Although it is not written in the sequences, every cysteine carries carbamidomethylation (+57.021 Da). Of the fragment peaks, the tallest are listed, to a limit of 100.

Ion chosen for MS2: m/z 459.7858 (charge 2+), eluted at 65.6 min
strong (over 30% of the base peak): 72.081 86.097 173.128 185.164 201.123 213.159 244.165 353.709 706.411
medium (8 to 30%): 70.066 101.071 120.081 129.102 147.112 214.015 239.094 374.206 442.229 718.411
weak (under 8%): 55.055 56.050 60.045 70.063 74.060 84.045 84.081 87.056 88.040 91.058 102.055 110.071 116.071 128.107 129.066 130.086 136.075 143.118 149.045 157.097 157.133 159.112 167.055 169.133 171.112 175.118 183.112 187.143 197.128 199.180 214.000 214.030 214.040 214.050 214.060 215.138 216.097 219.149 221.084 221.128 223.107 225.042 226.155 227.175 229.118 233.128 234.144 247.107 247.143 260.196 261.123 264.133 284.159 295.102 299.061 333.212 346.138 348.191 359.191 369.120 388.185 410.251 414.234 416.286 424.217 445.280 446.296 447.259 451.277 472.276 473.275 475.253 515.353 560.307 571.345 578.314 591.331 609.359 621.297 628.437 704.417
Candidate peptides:
  VLPYLVSK (confidence 99%)
Explained intensity: 53%; Bond coverage: 7 of 7; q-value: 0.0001; Organism: Cryptococcus neoformans; Observed mass: 917.557 Da; Order not fixed by the main ion series: none
Assignments: [(185.16, "a2"), (86.10, "imm(L/I)"), (72.08, "imm(V)"), (706.41, "y6"), (353.71, "y6++"), (213.16, "b2"), (70.07, "imm(P)"), (129.10, "y1-H2O"), (147.11, "y1"), (374.21, "internal LPY"), (84.08, "imm(K-NH3)"), (446.30, "y4"), (451.28, "prec-NH3++"), (473.28, "b4"), (261.12, "internal PY"), (333.21, "y3"), (136.08, "imm(Y)"), (609.36, "y5"), (130.09, "y1-NH3"), (233.13, "internal PY-CO"), (234.14, "y2"), (60.05, "imm(S)"), (445.28, "a4"), (215.14, "y4-NH3++"), (560.31, "internal PYLVS"), (410.25, "y7++")]
Looks chimeric with: TVFVIDPK (2+), giving b2 201.12, y2 244.17, b3 348.19, y3 359.19, b4 447.26, y4 472.28, y5 571.35, y6 718.41

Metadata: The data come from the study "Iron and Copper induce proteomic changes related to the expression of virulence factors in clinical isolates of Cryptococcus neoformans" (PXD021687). Material from Cryptococcus neoformans VNI was analysed. Enzymatic digestion was performed using trypsin. The data come from Q Exactive HF.